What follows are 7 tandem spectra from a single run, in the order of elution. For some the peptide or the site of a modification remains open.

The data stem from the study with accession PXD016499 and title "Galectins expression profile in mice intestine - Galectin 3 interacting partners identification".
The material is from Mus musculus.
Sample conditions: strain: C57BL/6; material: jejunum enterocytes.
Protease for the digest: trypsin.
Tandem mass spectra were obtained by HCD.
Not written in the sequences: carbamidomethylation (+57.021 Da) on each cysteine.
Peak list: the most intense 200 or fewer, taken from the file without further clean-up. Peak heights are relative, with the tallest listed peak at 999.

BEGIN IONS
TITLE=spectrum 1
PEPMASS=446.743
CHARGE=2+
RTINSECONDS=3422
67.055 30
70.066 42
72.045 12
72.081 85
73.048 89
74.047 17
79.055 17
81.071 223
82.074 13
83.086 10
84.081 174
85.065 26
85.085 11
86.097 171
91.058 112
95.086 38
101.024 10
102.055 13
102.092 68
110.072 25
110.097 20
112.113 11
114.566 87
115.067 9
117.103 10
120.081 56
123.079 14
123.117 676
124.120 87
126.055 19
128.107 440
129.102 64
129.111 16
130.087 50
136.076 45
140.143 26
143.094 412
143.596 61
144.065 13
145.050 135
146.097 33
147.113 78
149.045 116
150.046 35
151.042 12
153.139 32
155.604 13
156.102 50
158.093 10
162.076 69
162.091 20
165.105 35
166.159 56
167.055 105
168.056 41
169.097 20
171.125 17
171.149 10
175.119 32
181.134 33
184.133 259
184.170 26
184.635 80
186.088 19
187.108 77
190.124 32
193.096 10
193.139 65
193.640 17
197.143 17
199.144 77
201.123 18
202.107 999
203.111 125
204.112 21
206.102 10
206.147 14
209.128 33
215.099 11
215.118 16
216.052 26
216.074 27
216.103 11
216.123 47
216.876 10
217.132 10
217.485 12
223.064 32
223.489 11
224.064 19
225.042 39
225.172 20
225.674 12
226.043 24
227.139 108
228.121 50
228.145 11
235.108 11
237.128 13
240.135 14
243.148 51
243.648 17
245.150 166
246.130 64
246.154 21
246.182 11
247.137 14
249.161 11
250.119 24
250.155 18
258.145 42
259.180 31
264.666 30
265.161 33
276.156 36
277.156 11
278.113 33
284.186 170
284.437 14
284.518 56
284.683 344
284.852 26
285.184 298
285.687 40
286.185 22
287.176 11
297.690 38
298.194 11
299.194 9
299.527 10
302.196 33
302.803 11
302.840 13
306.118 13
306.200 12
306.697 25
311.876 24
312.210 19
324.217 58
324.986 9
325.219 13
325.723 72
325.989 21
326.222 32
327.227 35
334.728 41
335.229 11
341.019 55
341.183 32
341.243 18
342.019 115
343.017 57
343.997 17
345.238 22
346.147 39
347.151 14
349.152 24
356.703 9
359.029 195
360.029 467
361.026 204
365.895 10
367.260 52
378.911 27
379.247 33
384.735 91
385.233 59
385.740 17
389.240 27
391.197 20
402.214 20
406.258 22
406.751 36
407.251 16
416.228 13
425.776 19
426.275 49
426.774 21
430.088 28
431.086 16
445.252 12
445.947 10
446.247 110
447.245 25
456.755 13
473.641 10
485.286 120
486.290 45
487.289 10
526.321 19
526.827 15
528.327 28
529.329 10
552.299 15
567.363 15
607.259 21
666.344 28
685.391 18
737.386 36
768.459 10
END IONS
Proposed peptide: [+42.0106]-LANYLEK 0.40
Assignments:
immonium K-NH3: 84.081
immonium K-NH3 isotope: 85.085
immonium L/I: 86.097
immonium E: 102.055
a1: 128.107
y1-H2O: 129.102
a1 isotope: 129.111
y1-NH3: 130.087
immonium Y: 136.076
y1: 147.113
b1: 156.102
a2: 199.144
b2-H2O: 209.128
b2: 227.139
y2-H2O: 258.145
y2: 276.156
b3: 341.183
y3: 389.240
y4: 552.299
y5: 666.344
y6: 737.386

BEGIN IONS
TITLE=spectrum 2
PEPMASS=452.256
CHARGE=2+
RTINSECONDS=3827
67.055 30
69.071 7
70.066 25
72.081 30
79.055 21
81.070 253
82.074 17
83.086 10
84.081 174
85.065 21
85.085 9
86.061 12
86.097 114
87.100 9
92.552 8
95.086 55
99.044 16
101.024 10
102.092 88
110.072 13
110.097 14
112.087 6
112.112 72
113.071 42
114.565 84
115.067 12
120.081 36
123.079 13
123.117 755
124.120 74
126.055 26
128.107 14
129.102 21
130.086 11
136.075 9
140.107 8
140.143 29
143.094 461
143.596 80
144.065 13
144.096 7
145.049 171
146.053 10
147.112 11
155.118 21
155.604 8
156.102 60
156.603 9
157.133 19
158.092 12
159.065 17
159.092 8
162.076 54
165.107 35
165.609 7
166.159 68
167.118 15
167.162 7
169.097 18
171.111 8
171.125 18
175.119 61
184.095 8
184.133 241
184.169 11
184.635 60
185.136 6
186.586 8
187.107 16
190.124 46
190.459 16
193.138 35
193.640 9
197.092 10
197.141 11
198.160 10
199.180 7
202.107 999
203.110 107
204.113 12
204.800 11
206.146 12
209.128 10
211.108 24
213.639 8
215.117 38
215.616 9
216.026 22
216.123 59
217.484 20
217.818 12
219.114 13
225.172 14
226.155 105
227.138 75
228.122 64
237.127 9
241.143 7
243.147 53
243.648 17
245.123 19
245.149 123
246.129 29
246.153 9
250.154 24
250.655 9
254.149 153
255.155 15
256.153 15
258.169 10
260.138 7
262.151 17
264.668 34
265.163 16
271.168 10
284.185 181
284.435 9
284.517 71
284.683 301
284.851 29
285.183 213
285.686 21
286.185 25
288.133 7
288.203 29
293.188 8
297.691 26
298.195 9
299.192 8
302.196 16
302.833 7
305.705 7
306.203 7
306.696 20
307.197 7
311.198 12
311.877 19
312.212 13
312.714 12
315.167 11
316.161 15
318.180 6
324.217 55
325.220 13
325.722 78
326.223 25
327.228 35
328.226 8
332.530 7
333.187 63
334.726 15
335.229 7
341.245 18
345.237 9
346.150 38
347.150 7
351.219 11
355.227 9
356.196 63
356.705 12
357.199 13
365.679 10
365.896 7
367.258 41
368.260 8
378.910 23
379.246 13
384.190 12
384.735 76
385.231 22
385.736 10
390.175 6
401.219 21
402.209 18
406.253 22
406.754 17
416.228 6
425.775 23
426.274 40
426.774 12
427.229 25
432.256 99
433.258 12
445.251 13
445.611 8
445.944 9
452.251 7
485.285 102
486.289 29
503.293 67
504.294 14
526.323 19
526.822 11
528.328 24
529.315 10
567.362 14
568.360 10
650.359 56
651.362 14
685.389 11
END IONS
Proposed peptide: [+26.0157]-LNFAVASR 0.75
Assignments:
immonium V: 72.081
immonium L/I: 86.097
immonium L/I isotope: 87.100
immonium R-NH3: 112.087
a1: 112.112
immonium F: 120.081
b1: 140.107
y1-NH3: 158.092
y1: 175.119
a2: 226.155
y5-H2O^2: 243.147
y5-H2O^2 isotope: 243.648
y2-NH3: 245.123
b2: 254.149
b2 isotope: 255.155
y2: 262.151
y3-NH3: 316.161
y3: 333.187
b3-NH3: 384.190
b3: 401.219
y4: 432.256
y4 isotope: 433.258
y5-H2O: 485.285
y5-H2O isotope: 486.289
y5: 503.293
y5 isotope: 504.294
y6: 650.359
y6 isotope: 651.362

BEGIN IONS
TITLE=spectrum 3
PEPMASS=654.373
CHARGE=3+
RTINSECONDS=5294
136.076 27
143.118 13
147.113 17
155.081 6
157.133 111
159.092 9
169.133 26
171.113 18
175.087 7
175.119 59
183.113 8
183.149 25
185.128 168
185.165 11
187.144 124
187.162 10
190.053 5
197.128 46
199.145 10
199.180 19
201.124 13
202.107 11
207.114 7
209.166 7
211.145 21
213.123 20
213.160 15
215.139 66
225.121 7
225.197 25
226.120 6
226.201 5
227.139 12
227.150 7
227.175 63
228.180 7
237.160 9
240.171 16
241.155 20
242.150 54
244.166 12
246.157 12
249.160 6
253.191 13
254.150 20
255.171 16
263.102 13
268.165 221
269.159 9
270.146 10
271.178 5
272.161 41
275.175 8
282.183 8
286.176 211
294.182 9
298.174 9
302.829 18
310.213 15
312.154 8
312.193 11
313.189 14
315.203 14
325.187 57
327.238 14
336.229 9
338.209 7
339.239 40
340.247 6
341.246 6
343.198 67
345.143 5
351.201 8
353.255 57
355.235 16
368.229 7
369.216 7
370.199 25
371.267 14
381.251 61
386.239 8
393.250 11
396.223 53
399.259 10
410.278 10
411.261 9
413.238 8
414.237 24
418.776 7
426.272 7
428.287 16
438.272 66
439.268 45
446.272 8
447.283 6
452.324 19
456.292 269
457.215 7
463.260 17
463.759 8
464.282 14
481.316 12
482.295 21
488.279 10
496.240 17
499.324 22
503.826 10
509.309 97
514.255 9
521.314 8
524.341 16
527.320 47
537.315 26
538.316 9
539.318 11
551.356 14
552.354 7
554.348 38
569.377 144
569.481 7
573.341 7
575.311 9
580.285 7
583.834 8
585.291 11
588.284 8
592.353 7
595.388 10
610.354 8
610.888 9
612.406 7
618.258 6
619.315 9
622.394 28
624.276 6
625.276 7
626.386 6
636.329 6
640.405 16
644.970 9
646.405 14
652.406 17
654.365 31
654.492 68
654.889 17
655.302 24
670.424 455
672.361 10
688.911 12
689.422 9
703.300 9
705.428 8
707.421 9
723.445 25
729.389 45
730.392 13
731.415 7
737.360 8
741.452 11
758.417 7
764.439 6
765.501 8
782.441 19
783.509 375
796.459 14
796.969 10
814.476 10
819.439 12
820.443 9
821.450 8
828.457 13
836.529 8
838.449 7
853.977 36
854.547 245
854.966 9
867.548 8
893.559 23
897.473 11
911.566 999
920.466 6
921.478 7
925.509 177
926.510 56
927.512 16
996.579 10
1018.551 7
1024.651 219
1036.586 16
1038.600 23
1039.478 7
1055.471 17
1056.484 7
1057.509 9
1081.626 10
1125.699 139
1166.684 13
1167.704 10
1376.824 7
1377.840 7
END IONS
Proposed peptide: [+42.0106]-VLDSGAPIKIPVGPETLGR 0.40
Assignments:
y1: 175.119
a2: 227.175
a2 isotope: 228.180
b2-H2O: 237.160
b2: 255.171
b3: 370.199
y4: 446.272
y9^2: 463.260
y9^2 isotope: 463.759
b5-H2O: 496.240
b5: 514.255
y5: 575.311
b6: 585.291
y6: 672.361
y13^2: 688.911
y7: 729.389
y7 isotope: 730.392
b15^2: 758.417
y16^2: 796.459
y8: 828.457
y17^2: 853.977
y9: 925.509
y9 isotope: 926.510
y9 2nd isotope: 927.512
b10: 1036.586
y10: 1038.600
y11: 1166.684
y13: 1376.824

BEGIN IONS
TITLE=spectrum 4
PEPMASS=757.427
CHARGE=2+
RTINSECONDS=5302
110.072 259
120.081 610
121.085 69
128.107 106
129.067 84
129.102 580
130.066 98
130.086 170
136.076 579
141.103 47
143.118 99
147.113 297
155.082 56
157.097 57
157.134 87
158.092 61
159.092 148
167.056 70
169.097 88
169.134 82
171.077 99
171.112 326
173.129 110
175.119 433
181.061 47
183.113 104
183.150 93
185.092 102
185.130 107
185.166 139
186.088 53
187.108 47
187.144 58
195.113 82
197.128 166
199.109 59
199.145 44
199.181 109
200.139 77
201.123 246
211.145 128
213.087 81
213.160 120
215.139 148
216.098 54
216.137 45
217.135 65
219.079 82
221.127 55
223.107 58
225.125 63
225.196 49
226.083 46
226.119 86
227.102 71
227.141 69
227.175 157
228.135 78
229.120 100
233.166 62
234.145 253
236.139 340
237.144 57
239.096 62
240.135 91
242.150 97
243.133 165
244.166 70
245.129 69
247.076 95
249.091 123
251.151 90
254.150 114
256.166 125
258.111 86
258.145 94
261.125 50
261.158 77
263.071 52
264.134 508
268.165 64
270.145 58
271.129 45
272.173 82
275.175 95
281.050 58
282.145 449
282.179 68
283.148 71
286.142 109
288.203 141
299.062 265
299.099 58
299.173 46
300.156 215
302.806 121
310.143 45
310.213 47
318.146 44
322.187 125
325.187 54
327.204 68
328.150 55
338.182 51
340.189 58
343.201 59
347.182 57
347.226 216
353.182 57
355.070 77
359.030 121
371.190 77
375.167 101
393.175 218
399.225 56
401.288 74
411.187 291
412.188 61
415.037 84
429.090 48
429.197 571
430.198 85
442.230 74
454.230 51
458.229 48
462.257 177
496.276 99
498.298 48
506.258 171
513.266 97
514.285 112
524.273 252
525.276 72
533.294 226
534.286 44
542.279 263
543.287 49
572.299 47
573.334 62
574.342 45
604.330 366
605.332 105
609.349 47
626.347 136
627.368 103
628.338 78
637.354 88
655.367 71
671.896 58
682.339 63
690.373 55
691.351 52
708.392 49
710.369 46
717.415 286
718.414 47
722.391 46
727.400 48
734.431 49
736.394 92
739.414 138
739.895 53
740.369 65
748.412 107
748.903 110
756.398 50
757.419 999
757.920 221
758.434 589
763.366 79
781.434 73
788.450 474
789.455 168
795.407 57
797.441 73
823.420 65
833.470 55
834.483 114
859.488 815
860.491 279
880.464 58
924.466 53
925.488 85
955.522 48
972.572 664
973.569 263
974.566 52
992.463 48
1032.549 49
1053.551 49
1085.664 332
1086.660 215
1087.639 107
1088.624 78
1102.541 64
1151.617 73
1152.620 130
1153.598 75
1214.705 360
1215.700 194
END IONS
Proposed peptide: [+42.0106]-EKEILAAIAADLSK 0.80; else EK[+42.0106]EILAAIAADLSK 0.10
Assignments (best match):
y1-H2O: 129.102
y1-NH3: 130.086
y1: 147.113
y2-H2O: 216.137
y2: 234.145
internal-LAA: 256.166
internal-AAD: 258.111
b2-H2O: 282.145
b2-H2O isotope: 283.148
b2: 300.156
internal-AAIA: 327.204
y3: 347.226
internal-IAAD: 371.190
b7^2: 399.225
b3-H2O: 411.187
b3-H2O isotope: 412.188
b3: 429.197
b3 isotope: 430.198
y4: 462.257
a4: 514.285
b4-H2O: 524.273
b4-H2O isotope: 525.276
y5: 533.294
b4: 542.279
b4 isotope: 543.287
y6: 604.330
y6 isotope: 605.332
a5: 627.368
b5-H2O: 637.354
b5: 655.367
y13^2: 671.896
b6-H2O: 708.392
y7: 717.415
y7 isotope: 718.414
y8: 788.450
y8 isotope: 789.455
b7: 797.441
y9: 859.488
y9 isotope: 860.491
y10: 972.572
y10 isotope: 973.569
y10 2nd isotope: 974.566
y11: 1085.664
y11 isotope: 1086.660
y12: 1214.705
y12 isotope: 1215.700

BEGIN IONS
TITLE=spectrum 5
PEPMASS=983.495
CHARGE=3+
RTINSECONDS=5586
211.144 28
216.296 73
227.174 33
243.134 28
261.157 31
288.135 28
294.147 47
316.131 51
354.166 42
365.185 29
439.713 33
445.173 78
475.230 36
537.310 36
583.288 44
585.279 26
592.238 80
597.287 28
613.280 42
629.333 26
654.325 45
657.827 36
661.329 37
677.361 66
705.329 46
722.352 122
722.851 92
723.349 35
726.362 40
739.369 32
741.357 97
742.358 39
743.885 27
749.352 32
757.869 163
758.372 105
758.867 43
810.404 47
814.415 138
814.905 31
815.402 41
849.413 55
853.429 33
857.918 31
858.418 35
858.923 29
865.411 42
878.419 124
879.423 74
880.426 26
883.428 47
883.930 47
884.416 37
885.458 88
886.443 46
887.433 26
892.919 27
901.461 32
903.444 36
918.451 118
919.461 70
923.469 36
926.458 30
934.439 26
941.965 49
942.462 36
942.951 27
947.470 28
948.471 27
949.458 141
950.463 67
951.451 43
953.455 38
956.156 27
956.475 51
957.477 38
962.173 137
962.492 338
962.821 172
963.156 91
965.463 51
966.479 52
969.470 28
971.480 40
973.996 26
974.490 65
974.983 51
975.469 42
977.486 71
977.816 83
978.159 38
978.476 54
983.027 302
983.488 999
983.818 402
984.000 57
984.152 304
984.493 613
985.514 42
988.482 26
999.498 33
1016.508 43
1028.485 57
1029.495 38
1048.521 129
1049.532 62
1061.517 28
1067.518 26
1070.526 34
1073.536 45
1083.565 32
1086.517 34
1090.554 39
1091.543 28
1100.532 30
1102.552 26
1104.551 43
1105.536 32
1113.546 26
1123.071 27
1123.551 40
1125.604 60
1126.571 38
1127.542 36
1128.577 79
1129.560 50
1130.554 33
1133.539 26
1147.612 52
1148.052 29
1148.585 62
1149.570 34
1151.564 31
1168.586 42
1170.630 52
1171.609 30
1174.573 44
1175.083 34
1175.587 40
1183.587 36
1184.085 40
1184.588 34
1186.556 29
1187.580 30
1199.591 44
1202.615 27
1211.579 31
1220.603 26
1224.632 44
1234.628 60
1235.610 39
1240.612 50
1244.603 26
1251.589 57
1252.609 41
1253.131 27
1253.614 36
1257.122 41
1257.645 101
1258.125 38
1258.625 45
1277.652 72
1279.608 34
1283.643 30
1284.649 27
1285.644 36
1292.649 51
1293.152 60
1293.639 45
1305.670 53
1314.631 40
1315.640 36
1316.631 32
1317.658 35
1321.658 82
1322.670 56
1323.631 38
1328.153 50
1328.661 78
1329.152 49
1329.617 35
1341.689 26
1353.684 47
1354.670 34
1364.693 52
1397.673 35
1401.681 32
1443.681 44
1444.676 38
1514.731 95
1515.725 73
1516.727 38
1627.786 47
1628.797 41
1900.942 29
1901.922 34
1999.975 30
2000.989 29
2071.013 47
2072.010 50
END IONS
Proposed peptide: [+42.0106]-ICEFLGRPLGEEALSSVVAHSAFAAM[+15.9949]K 0.80
Assignments:
internal-PL: 211.144
internal-FL: 261.157
a2: 288.135
y2: 294.147
b2: 316.131
y3: 365.185
y8^2: 439.713
b3: 445.173
y9^2: 475.230
y5: 583.288
b4: 592.238
internal-PLGEEA: 597.287
y13-CH4SO^2: 629.333
y6: 654.325
b11^2: 657.827
y13^2: 661.329
y7-CH4SO: 677.361
b5: 705.329
b12^2: 722.352
b12^2 isotope: 722.851
b12^2 2nd isotope: 723.349
y7: 741.357
y7 isotope: 742.358
b13-NH3^2: 749.352
b13^2: 757.869
b13^2 isotope: 758.372
b13^2 2nd isotope: 758.867
b14^2: 814.415
b15-NH3^2: 849.413
b15^2: 857.918
b15^2 isotope: 858.418
b15^2 2nd isotope: 858.923
y8: 878.419
y8 isotope: 879.423
y8 2nd isotope: 880.426
y9-CH4SO: 885.458
b16-NH3^2: 892.919
b7: 918.451
b7 isotope: 919.461
b17-H2O^2: 941.965
b17-H2O^2 isotope: 942.462
y9: 949.458
y9 isotope: 950.463
parent-H2O^3: 977.486
parent-H2O^3 isotope: 977.816
parent-H2O^3 2nd isotope: 978.159
parent^3: 983.488
parent^3 isotope: 983.818
parent^3 2nd isotope: 984.152
parent^3 3rd isotope: 984.493
y10: 1048.521
y10 isotope: 1049.532
b20^2: 1104.551
y22-H2O^2: 1113.546
b9: 1128.577
y11-H2O: 1129.560
y11-H2O isotope: 1130.554
y11: 1147.612
b21^2: 1148.052
b10-NH3: 1168.586
b22-H2O^2: 1174.573
b22-H2O^2 isotope: 1175.083
b22-H2O^2 2nd isotope: 1175.587
b22^2: 1183.587
b22^2 isotope: 1184.085
b22^2 2nd isotope: 1184.588
y12: 1234.628
b23^2: 1257.122
b24-H2O^2: 1283.643
b24^2: 1292.649
b24^2 isotope: 1293.152
b11: 1314.631
b11 isotope: 1315.640
y13: 1321.658
y13 isotope: 1322.670
b25^2: 1328.153
b25^2 isotope: 1328.661
b25^2 2nd isotope: 1329.152
b26^2: 1401.681
b12: 1443.681
b12 isotope: 1444.676
b13: 1514.731
b13 isotope: 1515.725
b13 2nd isotope: 1516.727
b14: 1627.786
b14 isotope: 1628.797
b17: 1900.942
b18: 1999.975
b18 isotope: 2000.989
b19: 2071.013
b19 isotope: 2072.010

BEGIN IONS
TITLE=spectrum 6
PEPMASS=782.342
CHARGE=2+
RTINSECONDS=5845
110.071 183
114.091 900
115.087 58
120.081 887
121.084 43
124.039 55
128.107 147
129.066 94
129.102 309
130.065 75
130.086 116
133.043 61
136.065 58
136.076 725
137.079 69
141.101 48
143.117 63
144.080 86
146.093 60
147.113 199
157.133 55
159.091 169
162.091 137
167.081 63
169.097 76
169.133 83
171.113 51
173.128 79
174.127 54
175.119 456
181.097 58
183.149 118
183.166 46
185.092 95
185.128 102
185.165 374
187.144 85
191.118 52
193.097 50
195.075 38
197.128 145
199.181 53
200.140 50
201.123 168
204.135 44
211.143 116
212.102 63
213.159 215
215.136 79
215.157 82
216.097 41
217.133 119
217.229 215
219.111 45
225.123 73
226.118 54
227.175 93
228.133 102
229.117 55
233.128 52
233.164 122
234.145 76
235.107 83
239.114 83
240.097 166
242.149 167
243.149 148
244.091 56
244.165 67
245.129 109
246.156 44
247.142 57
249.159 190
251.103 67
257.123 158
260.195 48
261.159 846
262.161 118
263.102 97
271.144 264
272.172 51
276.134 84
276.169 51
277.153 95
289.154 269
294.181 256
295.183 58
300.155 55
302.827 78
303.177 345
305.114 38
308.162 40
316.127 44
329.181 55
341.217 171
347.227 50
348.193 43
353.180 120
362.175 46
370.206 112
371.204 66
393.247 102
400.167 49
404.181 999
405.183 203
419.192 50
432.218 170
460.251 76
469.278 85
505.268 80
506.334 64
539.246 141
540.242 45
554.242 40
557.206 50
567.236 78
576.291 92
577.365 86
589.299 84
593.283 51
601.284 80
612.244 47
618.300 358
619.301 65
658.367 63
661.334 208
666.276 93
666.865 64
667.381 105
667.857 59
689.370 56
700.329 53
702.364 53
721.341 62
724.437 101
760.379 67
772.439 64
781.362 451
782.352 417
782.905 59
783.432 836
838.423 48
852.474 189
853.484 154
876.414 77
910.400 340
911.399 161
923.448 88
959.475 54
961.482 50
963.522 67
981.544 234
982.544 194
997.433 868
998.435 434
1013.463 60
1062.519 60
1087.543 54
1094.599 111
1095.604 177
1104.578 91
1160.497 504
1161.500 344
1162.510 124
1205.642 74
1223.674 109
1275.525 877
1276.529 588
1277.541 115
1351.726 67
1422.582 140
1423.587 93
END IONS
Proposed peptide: [+42.0106]-VFDYSEYWEGAR 0.85
Formula: C73H94N16O23; Share of listed intensity explained: 47%
Assignments:
a1: 114.091
immonium F: 120.081
immonium F isotope: 121.084
internal-GA: 129.066
immonium Y: 136.076
immonium Y isotope: 137.079
immonium W: 159.091
y1: 175.119
internal-FD-CO: 235.107
y2: 246.156
internal-YS: 251.103
a2: 261.159
a2 isotope: 262.161
internal-FD: 263.102
b2-H2O: 271.144
b2: 289.154
y3: 303.177
internal-WE: 316.127
b3: 404.181
b3 isotope: 405.183
y4: 432.218
a4: 539.246
b4: 567.236
y5: 618.300
y5 isotope: 619.301
y7: 910.400
y7 isotope: 911.399
y8: 997.433
y8 isotope: 998.435
y9: 1160.497
y9 isotope: 1161.500
y9 2nd isotope: 1162.510
y10: 1275.525
y10 isotope: 1276.529
y10 2nd isotope: 1277.541
y11: 1422.582
y11 isotope: 1423.587

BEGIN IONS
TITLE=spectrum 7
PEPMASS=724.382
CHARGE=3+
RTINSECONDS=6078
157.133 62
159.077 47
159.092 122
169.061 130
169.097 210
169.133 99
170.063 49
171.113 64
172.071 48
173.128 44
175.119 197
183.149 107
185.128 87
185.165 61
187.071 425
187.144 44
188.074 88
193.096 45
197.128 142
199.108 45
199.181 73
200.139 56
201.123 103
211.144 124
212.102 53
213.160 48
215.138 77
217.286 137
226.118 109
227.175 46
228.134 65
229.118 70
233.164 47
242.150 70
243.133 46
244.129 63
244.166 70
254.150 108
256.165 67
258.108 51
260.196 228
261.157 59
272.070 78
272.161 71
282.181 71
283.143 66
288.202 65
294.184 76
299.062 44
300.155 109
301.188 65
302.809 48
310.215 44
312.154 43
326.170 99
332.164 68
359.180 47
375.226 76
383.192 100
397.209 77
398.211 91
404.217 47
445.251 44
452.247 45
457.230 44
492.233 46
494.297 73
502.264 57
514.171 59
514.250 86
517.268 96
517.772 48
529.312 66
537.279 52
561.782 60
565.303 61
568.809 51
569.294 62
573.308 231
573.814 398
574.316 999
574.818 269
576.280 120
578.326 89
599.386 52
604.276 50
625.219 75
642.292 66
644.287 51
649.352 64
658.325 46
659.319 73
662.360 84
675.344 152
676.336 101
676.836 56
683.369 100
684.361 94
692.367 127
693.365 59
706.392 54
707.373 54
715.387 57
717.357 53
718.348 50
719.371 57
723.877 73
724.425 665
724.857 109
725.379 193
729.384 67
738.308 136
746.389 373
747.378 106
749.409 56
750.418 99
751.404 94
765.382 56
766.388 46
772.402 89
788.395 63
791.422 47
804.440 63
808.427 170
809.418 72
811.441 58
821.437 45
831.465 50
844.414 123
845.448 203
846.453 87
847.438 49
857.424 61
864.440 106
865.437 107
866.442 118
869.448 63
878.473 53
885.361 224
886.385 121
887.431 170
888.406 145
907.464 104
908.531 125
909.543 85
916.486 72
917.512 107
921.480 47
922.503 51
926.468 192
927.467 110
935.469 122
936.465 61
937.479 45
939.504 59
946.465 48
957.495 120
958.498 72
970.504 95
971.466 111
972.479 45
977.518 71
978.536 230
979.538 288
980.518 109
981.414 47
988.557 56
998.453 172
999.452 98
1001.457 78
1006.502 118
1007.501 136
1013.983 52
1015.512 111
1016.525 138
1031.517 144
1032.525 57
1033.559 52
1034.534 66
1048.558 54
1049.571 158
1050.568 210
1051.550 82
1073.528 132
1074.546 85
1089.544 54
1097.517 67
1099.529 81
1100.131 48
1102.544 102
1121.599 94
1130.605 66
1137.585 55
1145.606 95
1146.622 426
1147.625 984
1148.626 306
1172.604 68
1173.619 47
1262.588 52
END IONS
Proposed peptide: AVDP[+15.9949]LEERVPVQNDVTVFK 0.30
Assignments:
b2: 171.113
y3^2: 197.128
y2: 294.184
y4: 494.297
y10-NH3^2: 565.303
y10^2: 573.814
b12^2: 675.344
y7-H2O: 804.440
y14-H2O^2: 821.437
y15-NH3^2: 878.473
b8: 926.468
b8 isotope: 927.467
b17^2: 939.504
b9-H2O: 1007.501
y9: 1049.571
y18^2: 1050.568
y10: 1146.622